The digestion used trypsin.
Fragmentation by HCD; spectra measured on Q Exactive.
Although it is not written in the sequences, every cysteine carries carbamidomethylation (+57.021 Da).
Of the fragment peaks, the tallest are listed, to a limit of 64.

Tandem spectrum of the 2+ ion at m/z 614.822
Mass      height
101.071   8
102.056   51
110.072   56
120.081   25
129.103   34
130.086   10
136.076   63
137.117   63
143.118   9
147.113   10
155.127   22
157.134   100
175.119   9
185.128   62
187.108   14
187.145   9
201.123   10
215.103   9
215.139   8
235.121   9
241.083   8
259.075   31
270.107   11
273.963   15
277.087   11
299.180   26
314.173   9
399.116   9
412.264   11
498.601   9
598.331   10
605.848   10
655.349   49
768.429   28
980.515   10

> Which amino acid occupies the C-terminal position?
K = lysine.

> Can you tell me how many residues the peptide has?
12 amino acid residues.

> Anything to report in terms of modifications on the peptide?
Yes, specifically oxidation on M4 and a heavy SILAC label on K12.

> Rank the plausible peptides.
AIEM(+15.99)LGGELGSK(+8.01)
Probability: 99%

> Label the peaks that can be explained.
  102.056 Imm-E
  137.117 y1-H2O
  155.127 y1
  157.134 a2
  185.128 b2
  299.180 y3
  314.173 b3
  412.264 y4
  598.331 y6
  655.349 y7
  768.429 y8
  980.515 y10-CH4SO

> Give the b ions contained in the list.
b2 and b3.